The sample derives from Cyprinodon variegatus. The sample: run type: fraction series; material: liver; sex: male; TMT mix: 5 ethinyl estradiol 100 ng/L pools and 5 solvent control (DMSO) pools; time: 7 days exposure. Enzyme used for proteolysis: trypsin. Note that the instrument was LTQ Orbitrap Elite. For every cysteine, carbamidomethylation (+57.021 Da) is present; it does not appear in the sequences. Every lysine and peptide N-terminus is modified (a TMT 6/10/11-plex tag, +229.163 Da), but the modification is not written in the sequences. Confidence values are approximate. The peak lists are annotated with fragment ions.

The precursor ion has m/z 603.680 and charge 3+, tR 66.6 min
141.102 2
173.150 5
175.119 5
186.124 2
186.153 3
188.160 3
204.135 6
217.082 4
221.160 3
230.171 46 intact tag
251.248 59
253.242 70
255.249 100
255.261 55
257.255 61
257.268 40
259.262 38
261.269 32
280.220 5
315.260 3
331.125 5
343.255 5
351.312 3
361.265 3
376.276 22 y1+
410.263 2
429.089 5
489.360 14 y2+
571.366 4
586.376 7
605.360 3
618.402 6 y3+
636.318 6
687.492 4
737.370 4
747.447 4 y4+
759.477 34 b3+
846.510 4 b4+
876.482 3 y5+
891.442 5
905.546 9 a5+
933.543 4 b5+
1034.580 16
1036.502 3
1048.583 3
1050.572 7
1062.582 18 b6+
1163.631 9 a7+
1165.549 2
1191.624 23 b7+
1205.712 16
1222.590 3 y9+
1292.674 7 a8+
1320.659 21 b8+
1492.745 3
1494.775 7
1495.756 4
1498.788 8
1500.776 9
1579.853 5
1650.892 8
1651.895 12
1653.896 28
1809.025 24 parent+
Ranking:
1) KGDSSEEELK	0.99
PTMs: only the fixed ones
Elemental formula: C69[13C]12H136N15[15N]3O27
Theoretical neutral mass: 1808.0136 Da
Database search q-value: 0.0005
Protein match: 60S ribosomal protein L13 (A0A3Q2DCX1)
Residues whose order the peaks leave open: G2-D3